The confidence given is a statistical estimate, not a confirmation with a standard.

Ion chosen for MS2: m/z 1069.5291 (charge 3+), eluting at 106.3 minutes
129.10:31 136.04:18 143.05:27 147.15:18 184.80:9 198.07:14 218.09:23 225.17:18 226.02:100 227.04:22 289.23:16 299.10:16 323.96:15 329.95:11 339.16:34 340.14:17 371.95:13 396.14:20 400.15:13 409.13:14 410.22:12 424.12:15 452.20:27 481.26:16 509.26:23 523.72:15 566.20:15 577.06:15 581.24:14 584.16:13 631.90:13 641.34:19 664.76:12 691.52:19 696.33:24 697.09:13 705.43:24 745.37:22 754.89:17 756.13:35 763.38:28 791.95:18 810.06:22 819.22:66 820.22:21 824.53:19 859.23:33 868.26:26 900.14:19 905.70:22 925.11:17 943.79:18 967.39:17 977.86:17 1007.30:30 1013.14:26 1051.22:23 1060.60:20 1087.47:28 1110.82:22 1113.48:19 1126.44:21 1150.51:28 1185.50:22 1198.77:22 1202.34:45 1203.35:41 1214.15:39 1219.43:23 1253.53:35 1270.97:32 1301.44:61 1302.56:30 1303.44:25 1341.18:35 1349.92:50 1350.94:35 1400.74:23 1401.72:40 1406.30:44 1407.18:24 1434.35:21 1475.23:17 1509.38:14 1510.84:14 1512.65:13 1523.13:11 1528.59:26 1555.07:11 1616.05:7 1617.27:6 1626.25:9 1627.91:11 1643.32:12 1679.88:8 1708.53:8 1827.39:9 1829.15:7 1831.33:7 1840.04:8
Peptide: GLPQLGTLGAGNHYAEVQVVDDIYDEYAAK [firm]
Elemental formula: C143H216N36O48; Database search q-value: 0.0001; Source protein: RNA-splicing ligase RtcB homolog (rtcb.S, A0A1L8GQR4); Residues: 215-244; Species: Xenopus laevis; Order not fixed by the main ion series: G1-Q4, A10-V17, D22-I23
Matched peaks: {"y11": 1301.44, "y25^2+": 1349.92, "y10": 1202.34, "y26^2+": 1406.30, "y10 isotope": 1203.35, "y22^2+": 1214.15, "y7": 859.23, "y23^2+": 1270.97, "y1-H2O": 129.10, "y11 isotope": 1302.56, "b8-NH3": 763.38, "y9": 1087.47, "a2": 143.05, "y4": 452.20, "y13": 1528.59, "y6": 696.33, "y2": 218.09, "b5": 509.26, "y12": 1400.74, "y21^2+": 1185.50, "b21^2+": 1060.60, "b4": 396.14, "y25^3+": 900.14, "imm. Y": 136.04, "y1": 147.15, "y3": 289.23, "b6": 566.20, "y5": 581.24}

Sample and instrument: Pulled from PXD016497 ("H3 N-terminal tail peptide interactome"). The sample is from Xenopus laevis. Enzymatic digestion was performed using trypsin. Recorded with HCD fragmentation (instrument: Orbitrap Fusion). Low-resolution MS/MS; allow 0.5 m/z on fragment masses.